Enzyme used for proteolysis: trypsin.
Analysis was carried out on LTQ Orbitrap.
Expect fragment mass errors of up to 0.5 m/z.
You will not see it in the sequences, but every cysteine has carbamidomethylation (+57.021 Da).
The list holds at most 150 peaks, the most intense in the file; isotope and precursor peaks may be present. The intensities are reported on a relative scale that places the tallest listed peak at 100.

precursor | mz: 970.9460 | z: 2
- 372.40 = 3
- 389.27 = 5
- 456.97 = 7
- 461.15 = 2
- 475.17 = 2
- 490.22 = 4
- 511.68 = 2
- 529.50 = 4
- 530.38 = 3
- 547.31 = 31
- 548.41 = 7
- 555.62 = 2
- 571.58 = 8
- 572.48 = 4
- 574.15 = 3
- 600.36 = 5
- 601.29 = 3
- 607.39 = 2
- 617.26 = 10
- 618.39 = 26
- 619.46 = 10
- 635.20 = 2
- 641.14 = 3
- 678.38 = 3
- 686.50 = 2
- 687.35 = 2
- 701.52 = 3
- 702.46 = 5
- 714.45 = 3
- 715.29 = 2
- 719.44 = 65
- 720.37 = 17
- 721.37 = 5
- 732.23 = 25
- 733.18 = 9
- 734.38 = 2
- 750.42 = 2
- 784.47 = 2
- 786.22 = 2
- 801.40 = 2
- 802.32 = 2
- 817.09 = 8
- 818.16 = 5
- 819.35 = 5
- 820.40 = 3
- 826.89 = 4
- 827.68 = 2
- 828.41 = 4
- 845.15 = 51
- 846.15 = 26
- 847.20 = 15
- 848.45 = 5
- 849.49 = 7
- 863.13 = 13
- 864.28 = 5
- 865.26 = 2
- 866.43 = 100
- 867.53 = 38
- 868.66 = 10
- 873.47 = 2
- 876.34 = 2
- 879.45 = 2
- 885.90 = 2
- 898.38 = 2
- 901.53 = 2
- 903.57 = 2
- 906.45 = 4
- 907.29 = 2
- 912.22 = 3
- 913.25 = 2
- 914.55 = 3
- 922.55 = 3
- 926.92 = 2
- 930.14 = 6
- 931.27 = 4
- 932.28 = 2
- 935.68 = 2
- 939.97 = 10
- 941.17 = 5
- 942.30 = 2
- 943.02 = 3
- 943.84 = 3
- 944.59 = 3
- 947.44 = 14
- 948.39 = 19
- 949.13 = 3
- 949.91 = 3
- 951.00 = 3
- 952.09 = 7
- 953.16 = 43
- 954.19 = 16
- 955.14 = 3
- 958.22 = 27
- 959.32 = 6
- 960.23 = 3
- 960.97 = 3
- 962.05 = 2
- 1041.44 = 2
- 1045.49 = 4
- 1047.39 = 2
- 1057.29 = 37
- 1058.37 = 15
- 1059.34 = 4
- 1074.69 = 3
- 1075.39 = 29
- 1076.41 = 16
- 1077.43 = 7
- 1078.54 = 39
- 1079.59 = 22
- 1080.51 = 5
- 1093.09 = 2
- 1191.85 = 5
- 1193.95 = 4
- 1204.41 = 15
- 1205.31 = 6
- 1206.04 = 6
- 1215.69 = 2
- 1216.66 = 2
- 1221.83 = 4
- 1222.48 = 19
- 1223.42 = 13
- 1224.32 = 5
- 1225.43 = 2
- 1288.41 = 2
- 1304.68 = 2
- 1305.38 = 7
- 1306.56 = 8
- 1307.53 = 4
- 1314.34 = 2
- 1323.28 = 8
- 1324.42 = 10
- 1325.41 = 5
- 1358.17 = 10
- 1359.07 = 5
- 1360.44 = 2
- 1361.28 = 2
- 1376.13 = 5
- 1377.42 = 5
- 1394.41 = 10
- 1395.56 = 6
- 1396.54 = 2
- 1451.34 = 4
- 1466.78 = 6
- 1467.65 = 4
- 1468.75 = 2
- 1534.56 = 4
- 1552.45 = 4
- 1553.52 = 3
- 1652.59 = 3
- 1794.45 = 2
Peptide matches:
  ECGQCDIIVFTAGTNQK (confidence 99%)
Elemental formula: C80H129N23O29S2; Mass error: +0.3 ppm; Intensity explained: 54%; Cleavages seen: 9 of 16; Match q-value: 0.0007; From protein: L-lactate dehydrogenase (LEL_02241, A0A162IVL5); Neutral mass: 1939.877 Da; Order not fixed by the main ion series: E1-Q4, D6-I7, I8-V9, N15-K17
Explained peaks:
389.27,y3
475.17,b4
490.22,y4
547.31,y5
548.41,y5 iso1
600.36,y6-18
617.26,b5-18
618.39,y6
619.46,y6 iso1
635.20,b5
719.44,y7
720.37,y7 iso1
732.23,b6-18
845.15,b7-18
846.15,b7-18 iso1
848.45,y8-18
863.13,b7
864.28,b7 iso1
866.43,y8
867.53,y8 iso1
947.44,y9-18
948.39,a8 or y9-17
1047.39,a9
1075.39,b9
1076.41,b9 iso1
1078.54,y10
1079.59,y10 iso1
1204.41,b10-18
1205.31,b10-18 iso1
1222.48,b10
1223.42,b10 iso1
1306.56,b11-17 or y12
1466.78,y13
1467.65,y13 iso1
1534.56,b14-18